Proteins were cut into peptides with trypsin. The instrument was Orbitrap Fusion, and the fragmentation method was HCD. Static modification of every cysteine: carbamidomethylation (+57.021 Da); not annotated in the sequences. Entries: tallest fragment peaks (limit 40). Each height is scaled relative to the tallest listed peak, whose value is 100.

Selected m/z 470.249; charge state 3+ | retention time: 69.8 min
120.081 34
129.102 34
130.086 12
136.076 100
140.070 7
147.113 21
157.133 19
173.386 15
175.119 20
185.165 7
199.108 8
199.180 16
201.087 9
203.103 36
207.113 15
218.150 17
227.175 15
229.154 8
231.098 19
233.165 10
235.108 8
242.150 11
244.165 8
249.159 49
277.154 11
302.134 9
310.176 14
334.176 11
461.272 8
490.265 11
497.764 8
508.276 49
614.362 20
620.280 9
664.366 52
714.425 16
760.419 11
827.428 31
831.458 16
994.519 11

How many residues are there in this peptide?
Residues: 13.

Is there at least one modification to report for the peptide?
No.

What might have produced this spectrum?
1. TEALYADAIKDAK	0.99

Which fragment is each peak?
  147.113 y1
  218.150 y2
  461.272 y4
  760.419 y7
  831.458 y8
  994.519 y9
  497.764 y9++
  231.098 b2
  302.134 b3
  129.102 y1-H2O
  130.086 y1-NH3
  203.103 a2
  136.076 immonium Y

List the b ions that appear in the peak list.
b2 and b3.